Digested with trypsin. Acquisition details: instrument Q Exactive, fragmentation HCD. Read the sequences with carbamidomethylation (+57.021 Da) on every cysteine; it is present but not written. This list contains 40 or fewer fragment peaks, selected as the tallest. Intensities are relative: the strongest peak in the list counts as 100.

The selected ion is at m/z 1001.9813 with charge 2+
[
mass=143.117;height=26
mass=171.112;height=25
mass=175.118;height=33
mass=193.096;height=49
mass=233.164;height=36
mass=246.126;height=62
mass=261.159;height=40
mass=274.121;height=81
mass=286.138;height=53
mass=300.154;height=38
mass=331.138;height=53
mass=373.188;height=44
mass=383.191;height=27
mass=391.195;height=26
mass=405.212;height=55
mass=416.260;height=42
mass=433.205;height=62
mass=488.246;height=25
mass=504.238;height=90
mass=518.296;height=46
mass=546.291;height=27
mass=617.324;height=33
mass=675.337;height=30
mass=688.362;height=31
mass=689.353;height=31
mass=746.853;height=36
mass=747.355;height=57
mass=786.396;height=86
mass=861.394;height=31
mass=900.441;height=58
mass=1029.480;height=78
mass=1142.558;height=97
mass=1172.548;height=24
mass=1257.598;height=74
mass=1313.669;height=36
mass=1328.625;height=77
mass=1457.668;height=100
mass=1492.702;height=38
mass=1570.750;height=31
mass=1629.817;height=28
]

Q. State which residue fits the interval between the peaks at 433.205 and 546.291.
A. Spacing 113.086 -> leucine or isoleucine (L/I), residue mass 113.084.

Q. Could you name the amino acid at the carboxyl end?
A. Lysine, symbol K.

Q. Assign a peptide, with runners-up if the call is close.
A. LGDFIEADIENPEQDVAK
ID confidence: secure, 99%

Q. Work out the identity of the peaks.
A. 143.117 [a2]; 171.112 [b2]; 233.164 [int(FI-CO)]; 261.159 [int(FI)]; 286.138 [b3]; 300.154 [int(ADI)]; 405.212 [a4]; 433.205 [b4]; 518.296 [a5]; 546.291 [b5]; 675.337 [b6]; 786.396 [y7]; 861.394 [b8]; 900.441 [y8]; 1029.480 [y9]; 1142.558 [y10]; 1257.598 [y11]; 1328.625 [y12]; 1457.668 [y13]; 1570.750 [y14]